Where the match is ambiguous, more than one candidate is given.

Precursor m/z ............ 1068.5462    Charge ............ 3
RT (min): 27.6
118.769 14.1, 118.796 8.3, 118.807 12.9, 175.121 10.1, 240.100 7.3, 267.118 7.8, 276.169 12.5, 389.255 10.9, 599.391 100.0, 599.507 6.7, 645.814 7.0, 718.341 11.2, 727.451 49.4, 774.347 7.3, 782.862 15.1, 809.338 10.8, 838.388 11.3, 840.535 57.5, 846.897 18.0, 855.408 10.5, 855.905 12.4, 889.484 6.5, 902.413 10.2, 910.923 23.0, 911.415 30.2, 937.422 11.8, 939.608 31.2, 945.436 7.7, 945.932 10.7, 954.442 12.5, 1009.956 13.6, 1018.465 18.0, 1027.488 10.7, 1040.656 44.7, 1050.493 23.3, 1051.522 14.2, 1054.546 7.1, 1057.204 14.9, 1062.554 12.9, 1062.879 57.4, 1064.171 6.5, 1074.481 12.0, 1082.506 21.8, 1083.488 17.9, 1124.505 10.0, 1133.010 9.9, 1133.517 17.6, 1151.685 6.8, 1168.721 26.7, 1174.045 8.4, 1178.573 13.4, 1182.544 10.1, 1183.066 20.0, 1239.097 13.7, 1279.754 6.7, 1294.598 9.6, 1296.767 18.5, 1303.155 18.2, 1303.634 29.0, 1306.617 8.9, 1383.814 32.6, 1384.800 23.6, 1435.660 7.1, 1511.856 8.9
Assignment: YMEDRNKLQQEEQQSQQTVLQPLLTR
How sure: firm
Modified residues: none | Monoisotopic mass: 3202.6041 Da | Error: +4.0 ppm | Matched intensity: 74% | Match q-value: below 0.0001 | Measured neutral mass: 3202.617 Da | Residues the ladder does not order: Y1-N6, P22-L23
What each peak is: 599.391 [y5], 840.535 [y7], 1062.879 [parent-NH3^3], 727.451 [y6], 1040.656 [y9], 1383.814 [y12], 939.608 [y8], 1168.721 [y10], 1050.493 [b8], 910.923 [b14^2], 1082.506 [b17^2], 1296.767 [y11], 846.897 [b13^2], 1018.465 [b16^2], 1133.517 [b18^2 iso1], 782.862 [b12^2], 1239.097 [b20^2], 1009.956 [b16-NH3^2], 1178.573 [b9], 1062.554 [parent-H2O^3], 954.442 [b15^2], 276.169 [y2], 937.422 [b7], 838.388 [b13-NH3^2], 718.341 [b11^2], 389.255 [y3], 809.338 [b6], 945.932 [b15-NH3^2], 902.413 [b14-NH3^2], 1182.544 [b19^2], 175.121 [y1], 1124.505 [b18-NH3^2], 1133.010 [b18^2], 1294.598 [b21-NH3^2], 1511.856 [y13], 1306.617 [b10], 1174.045 [b19-NH3^2], 267.118 [a2], 945.436 [b15-H2O^2], 774.347 [b12-NH3^2], 1435.660 [b11], 1151.685 [y10-NH3], 1279.754 [y11-NH3]

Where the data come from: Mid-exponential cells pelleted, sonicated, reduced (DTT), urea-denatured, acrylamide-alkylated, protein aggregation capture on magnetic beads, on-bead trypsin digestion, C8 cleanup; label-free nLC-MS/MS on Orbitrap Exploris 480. Sample details: material: cells; genotype: wild type; treatment: electron donor: ethanol; dose: 20 mM; medium: sulfate basal medium with cobalt and vitamin B12; time: mid-exponential phase. Enzymatic digestion was performed using trypsin. Peptides were fragmented with HCD and the spectra were recorded on Orbitrap Exploris 480.